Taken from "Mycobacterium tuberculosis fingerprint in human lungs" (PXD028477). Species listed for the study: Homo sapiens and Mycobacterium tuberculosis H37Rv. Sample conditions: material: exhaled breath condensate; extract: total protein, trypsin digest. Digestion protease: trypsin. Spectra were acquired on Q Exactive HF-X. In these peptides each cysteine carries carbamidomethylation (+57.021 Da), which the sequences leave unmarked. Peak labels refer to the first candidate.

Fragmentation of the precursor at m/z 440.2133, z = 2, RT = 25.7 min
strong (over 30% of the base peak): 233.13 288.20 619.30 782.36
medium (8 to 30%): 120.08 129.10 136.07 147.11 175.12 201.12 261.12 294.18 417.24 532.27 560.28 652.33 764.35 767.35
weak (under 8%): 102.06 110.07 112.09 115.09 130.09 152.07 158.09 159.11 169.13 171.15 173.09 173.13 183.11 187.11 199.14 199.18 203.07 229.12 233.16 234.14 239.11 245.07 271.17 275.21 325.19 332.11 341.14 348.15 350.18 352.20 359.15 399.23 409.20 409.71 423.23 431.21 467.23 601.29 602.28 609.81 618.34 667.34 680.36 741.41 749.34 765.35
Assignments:
175.12: y1+ +R
288.20: y2+ +L
417.24: y3+ +E
532.27: y4+ +D
619.30: y5+ +S
782.36: y6+ +Y
261.12: b2+ +PY
348.15: b3+ +S
158.09: y1-NH3+
271.17: y2-NH3+
399.23: y3-H2O+
601.29: y5-H2O+
602.28: y5-NH3+
764.35: y6-H2O+
233.13: a2+
431.21: prec-H2O++
203.07: int(SD)
245.07: int(DE)
332.11: int(SDE)
102.06: imm. E
112.09: imm. R-NH3
136.07: imm. Y
Best match: PYSDELR - 0.99
Calculated mass: 878.4134 Da
Precursor error: -1.5 ppm
Cleavages seen: 6 of 6
From protein: Apolipoprotein A-I (APOA1, P02647)
Residues: 189-195
Protein's organism: Homo sapiens
Measured neutral mass: 878.412 Da
Order not shown by the fragments: none